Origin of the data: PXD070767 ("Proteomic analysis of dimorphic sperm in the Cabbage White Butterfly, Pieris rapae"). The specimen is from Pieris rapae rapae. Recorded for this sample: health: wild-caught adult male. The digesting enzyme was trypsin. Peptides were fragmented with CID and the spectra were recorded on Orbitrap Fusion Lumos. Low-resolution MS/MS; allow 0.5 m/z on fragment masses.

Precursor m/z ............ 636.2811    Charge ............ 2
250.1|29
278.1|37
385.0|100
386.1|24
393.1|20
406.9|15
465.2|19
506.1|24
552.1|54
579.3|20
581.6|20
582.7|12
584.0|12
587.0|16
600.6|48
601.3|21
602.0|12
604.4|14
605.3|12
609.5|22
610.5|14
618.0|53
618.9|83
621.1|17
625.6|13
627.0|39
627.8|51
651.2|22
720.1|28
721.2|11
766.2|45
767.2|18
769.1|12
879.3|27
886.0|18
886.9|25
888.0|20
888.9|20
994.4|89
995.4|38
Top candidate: NYDLDVSTC(cam)GK
Match probability: 0.99
Close rivals: none
Molecular formula: C52H82N14O21S; Calculated mass: 1270.5500 Da; Mass error: -1.8 ppm; Share of listed intensity explained: 46%; Cleavages seen: 7 of 10; Source protein: Succinate dehydrogenase [ubiquinone] iron-sulfur subunit, mitochondrial (PMACD_LOCUS15768, A0A821XVY7); Stretches of unproven order: T8-K11
Annotation: 994.4 (y9), 552.1 (y5), 766.2 (y7), 627.0 (p-H2O^2+), 995.4 (y9 M+1), 278.1 (b2), 250.1 (a2), 720.1 (b6), 879.3 (y8), 506.1 (b4), 651.2 (y6), 579.3 (y10^2+), 393.1 (b3), 465.2 (y4), 767.2 (y7 M+1), 621.1 (b5), 721.2 (b6 M+1)